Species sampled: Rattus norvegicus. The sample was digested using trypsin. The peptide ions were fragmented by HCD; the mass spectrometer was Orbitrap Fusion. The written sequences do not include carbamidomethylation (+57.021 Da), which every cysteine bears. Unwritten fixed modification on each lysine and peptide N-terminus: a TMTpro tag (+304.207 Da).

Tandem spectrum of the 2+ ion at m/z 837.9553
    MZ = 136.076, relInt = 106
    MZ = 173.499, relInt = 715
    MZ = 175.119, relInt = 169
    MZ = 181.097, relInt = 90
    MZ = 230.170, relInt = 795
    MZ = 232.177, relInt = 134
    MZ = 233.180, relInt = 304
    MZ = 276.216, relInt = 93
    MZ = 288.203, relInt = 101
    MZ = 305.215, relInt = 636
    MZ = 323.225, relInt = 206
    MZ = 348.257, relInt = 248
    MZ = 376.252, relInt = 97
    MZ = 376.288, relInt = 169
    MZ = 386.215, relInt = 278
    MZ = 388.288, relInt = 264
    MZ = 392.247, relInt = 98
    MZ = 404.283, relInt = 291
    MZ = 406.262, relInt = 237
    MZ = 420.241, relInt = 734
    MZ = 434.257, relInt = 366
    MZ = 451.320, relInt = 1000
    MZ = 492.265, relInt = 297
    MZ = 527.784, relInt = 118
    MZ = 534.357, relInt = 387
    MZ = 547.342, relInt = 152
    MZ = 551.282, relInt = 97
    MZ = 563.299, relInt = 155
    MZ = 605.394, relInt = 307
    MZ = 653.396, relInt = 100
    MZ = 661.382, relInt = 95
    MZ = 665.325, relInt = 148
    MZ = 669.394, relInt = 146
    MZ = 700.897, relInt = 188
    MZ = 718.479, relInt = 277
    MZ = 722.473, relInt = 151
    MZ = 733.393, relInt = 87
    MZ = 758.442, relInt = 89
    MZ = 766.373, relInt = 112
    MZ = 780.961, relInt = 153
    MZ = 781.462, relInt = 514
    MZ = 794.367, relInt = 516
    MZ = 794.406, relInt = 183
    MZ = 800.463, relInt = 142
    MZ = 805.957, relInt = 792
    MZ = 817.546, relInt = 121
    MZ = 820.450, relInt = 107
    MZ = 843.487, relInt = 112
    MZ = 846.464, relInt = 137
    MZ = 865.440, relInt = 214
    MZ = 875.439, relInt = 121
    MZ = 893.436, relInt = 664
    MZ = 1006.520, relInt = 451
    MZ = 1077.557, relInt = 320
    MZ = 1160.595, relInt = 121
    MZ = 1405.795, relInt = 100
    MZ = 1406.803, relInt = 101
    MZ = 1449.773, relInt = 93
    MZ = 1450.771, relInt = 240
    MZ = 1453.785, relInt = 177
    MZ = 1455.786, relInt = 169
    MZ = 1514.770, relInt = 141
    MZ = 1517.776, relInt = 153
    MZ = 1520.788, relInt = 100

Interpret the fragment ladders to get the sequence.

Precursor (2+) at m/z 837.9553: neutral mass 1673.896 Da.

Reading from the N-terminal end, the b series starts at a proton (1.007):
b1 420.241: +419.234 = D with the terminal +304.21
b2 551.282: +131.041 = M
b3 665.325: +114.043 = N
b4 794.367: +129.042 = E
b5 893.436: +99.069 = V
b6 1006.520: +113.084 = L/I
b7 1077.557: +71.037 = A
(MH+ - H2O) less the final b ion: 579.34 = perhaps K(+304.21) + M(+15.99) (order unknown)

Reading, N- to C-terminus: DMNEVLA(579.34 Da) (unresolved stretches are given as masses). I and L are not distinguished.

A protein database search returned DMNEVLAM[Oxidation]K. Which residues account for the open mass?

The gap of 579.34 is M[Oxidation]K[TMTpro], calculated 579.338.
Total: 1673.898 Da calculated, 1673.896 Da from the precursor.

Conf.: 0.99
Peak identities:
- 305.215: cleaved tag
- 392.247: a1
- 420.241: b1
- 451.320: y1
- 534.357: y2-CH4SO
- 551.282: b2
- 605.394: y3-CH4SO
- 665.325: b3
- 669.394: y3
- 718.479: y4-CH4SO
- 766.373: a4
- 794.367: b4
- 805.957: prec-CH4SO 2+
- 817.546: y5-CH4SO
- 865.440: a5
- 893.436: b5
- 1006.520: b6
- 1077.557: b7
- 1160.595: b8-CH4SO